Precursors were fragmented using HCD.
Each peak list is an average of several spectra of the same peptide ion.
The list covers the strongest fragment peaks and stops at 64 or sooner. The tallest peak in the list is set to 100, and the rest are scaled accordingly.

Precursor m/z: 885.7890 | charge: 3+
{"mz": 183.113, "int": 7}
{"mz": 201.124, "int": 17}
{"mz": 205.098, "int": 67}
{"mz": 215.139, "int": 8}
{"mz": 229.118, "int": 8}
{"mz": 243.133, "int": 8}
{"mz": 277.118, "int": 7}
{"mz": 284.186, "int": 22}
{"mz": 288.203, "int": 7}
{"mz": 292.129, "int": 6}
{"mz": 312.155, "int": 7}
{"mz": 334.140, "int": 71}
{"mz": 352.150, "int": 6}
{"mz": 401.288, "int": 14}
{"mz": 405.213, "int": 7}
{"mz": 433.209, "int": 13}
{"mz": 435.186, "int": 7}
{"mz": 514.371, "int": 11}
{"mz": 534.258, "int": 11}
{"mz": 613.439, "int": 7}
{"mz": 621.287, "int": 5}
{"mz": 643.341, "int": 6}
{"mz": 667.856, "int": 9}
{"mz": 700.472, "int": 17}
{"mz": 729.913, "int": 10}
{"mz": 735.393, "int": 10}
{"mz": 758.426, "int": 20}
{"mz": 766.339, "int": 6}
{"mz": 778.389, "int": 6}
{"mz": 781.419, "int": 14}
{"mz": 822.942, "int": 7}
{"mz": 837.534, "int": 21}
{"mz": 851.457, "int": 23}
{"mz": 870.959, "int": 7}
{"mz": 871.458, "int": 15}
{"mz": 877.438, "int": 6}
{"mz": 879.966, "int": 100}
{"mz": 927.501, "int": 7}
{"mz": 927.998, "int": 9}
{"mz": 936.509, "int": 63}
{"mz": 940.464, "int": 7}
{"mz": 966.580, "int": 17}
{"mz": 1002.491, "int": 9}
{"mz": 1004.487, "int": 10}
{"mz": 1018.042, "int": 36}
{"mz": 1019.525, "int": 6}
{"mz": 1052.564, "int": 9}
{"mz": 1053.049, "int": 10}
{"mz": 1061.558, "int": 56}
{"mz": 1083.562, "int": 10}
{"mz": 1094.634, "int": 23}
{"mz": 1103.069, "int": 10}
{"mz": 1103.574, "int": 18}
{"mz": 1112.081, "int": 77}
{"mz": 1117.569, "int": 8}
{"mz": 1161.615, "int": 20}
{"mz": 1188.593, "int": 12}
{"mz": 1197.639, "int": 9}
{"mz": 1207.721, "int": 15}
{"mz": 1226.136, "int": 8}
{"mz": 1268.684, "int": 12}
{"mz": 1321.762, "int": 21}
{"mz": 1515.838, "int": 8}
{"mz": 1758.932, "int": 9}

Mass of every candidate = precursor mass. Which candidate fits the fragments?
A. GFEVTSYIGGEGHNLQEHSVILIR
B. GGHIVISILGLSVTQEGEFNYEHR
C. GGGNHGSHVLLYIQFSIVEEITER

A, peptide GFEVTSYIGGEGHNLQEHSVILIR. Count of matched b and y ions: 28 for A, 1 for B and 2 for C.

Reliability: 99%
Peak labels: 183.113 VT-H2O internal, 201.124 VT internal, 205.098 b2, 229.118 EV internal, 277.118 FE internal, 288.203 y2, 334.140 b3, 352.150 TSY internal, 401.288 y3, 405.213 a4, 433.209 b4, 514.371 y4, 534.258 b5, 613.439 y5, 621.287 b6, 700.472 y6, 729.913 y12²⁺, 758.426 y13²⁺, 766.339 b7-H2O, 822.942 y14²⁺, 837.534 y7, 851.457 y15²⁺, 870.959 y16-H2O²⁺, 871.458 y16-NH3²⁺, 879.966 y16²⁺, 927.501 y17-H2O²⁺, 927.998 y17-NH3²⁺, 936.509 y17²⁺, 966.580 y8, 1018.042 y18²⁺, 1053.049 y19-NH3²⁺, 1061.558 y19²⁺, 1094.634 y9, 1103.069 y20-H2O²⁺, 1103.574 y20-NH3²⁺, 1112.081 y20²⁺, 1161.615 y21²⁺, 1207.721 y10, 1226.136 y22²⁺, 1321.762 y11, 1515.838 y13, 1758.932 y16